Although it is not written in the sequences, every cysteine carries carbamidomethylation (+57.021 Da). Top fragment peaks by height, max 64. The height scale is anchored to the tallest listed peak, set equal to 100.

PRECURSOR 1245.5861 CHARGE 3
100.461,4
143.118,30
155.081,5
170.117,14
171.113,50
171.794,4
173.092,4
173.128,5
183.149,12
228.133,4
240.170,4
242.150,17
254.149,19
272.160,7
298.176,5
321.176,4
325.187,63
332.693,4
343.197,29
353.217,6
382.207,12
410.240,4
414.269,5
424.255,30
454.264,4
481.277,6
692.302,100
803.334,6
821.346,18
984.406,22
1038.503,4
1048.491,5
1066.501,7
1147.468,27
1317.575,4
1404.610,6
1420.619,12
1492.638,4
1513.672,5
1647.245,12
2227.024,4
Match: AVATVGPISVAMDASHPSLQ[Deamidated]FYSSGIYYEPNCSSK
Reliability: low
Assigned peaks: 321.18 [y3]; 692.30 [y6]; 821.35 [y7]; 984.41 [y8]; 1147.47 [y9]; 1317.58 [y11]; 1404.61 [y12]; 1420.62 [y25++]; 1513.67 [y27++]; 1647.25 [y30++]; 171.11 [b2]; 242.15 [b3]; 343.20 [b4]; 803.33 [y7-H2O]; 325.19 [b4-H2O]; 424.26 [b5-H2O]; 481.28 [b6-H2O]; 143.12 [a2]; 155.08 [internal-GP]; 173.09 [internal-AT]; 254.15 [internal-VGP]; 272.16 [internal-VAT]; 298.18 [internal-PIS]

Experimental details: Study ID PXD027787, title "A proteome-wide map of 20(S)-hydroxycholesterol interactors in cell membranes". This sample is of Mus musculus origin. Recorded for this sample: strain: NIH3T3; material: cell lysate; extract: biotinylated 20(S)-hydroxycholesterol probe pulldown. The protease used was trypsin. Fragmentation method: HCD.